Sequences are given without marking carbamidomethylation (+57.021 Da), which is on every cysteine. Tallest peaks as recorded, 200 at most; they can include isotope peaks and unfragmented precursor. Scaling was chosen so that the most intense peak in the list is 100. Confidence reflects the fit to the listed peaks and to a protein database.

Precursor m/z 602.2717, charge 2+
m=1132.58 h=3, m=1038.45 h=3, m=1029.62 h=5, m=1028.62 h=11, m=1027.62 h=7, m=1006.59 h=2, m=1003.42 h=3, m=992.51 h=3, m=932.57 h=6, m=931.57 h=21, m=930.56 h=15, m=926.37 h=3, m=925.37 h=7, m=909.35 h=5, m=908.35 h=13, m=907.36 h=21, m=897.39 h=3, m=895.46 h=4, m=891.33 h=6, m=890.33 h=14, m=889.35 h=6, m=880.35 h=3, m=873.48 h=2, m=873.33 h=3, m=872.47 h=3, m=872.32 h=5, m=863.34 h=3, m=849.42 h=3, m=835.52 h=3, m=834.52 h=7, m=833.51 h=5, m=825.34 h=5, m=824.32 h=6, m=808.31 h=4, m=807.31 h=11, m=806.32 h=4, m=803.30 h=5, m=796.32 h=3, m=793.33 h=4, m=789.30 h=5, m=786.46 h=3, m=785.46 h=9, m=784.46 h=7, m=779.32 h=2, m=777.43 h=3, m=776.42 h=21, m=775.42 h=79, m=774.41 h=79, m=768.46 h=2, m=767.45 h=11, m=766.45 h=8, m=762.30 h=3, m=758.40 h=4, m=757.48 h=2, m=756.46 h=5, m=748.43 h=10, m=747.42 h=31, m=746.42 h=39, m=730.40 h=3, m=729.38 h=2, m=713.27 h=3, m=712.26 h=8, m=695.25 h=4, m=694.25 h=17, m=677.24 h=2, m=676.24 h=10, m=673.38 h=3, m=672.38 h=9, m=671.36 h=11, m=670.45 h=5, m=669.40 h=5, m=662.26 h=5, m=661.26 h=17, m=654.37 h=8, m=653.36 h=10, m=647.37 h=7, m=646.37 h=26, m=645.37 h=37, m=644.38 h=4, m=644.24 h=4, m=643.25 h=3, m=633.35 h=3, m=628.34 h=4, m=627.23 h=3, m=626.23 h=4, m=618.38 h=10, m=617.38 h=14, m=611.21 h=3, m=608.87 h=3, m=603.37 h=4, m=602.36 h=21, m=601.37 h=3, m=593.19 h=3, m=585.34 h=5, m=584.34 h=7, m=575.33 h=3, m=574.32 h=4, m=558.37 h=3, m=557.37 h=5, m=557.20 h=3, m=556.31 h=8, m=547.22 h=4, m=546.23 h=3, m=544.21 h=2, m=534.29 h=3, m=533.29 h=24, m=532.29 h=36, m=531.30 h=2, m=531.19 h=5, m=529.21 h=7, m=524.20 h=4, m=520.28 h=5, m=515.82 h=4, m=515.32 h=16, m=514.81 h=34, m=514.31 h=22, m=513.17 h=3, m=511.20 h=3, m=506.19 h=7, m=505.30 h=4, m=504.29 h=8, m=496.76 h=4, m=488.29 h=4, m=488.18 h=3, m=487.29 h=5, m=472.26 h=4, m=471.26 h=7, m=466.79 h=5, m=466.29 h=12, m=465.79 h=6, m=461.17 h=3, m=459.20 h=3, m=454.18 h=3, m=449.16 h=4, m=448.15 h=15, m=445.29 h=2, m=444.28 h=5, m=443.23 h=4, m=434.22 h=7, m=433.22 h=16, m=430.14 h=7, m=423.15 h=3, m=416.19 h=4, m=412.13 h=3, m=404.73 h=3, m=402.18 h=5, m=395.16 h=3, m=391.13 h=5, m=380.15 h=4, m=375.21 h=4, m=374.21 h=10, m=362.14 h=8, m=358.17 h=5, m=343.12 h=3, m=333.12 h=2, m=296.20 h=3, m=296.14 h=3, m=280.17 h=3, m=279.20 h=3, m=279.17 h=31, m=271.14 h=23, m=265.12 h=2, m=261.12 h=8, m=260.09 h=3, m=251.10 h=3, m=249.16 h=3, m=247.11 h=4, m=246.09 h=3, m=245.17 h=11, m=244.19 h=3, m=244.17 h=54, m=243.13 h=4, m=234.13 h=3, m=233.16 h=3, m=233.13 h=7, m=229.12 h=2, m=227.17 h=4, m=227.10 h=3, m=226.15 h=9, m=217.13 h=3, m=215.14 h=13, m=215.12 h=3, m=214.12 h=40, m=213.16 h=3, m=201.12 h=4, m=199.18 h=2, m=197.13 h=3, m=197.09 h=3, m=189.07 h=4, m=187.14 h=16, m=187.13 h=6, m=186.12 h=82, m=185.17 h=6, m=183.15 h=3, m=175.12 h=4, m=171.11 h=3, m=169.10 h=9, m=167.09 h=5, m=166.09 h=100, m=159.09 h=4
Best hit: NVGMGSDYTLF (very strong)
Chemical formula: C53H78N12O18S; Calculated monoisotopic mass: 1202.5278 Da; Precursor error: +0.9 ppm; Cleavages seen: 9 of 10; Protein match: Large ribosomal subunit protein bL27 (rpmA, O67650); Protein positions: 50-60; Protein's organism: Aquifex aeolicus; Neutral mass: 1202.529 Da; Cleavage: one end was not made by the enzyme; Residues whose order the peaks leave open: N1-V2
Labelled peaks: 166.09 -> y(1); 279.17 -> y(2); 214.12 -> b(2); 271.14 -> b(3); 402.18 -> b(4); 459.20 -> b(5); 546.23 -> b(6); 661.26 -> b(7); 824.32 -> b(8); 925.37 -> b(9); 1038.45 -> b(10); 197.09 -> b(2)-NH3; 529.21 -> b(6)-NH3; 643.25 -> b(7)-H2O; 644.24 -> b(7)-NH3; 806.32 -> b(8)-H2O; 907.36 -> b(9)-H2O; 908.35 -> b(9)-NH3; 186.12 -> a(2); 796.32 -> a(8); 246.09 -> GMG internal; 260.09 -> GSD internal; 333.12 -> GMGS internal; 362.14 -> DYT-H2O internal; 380.15 -> DYT internal; 391.13 -> MGSD internal; 423.15 -> GSDY internal; 167.09 -> y(1) M+1; 187.13 -> a(2) M+1; 215.12 -> b(2) M+1; 280.17 -> y(2) M+1; 662.26 -> b(7) M+1; 909.35 -> b(9)-NH3 M+1; 926.37 -> b(9) M+1

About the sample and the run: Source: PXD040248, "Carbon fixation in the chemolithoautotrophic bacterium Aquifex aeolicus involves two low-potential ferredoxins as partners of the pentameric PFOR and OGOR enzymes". The sample was prepared from Aquifex aeolicus. Experimental condition: strain: VF5; material: cells; medium: SME mineral medium with thiosulfate under H2/CO2; time: late exponential phase; extract: total protein extract (5% SDS), S-Trap digestion. Proteins were cut into peptides with trypsin. Mass spectrometer Q Exactive, fragmentation HCD.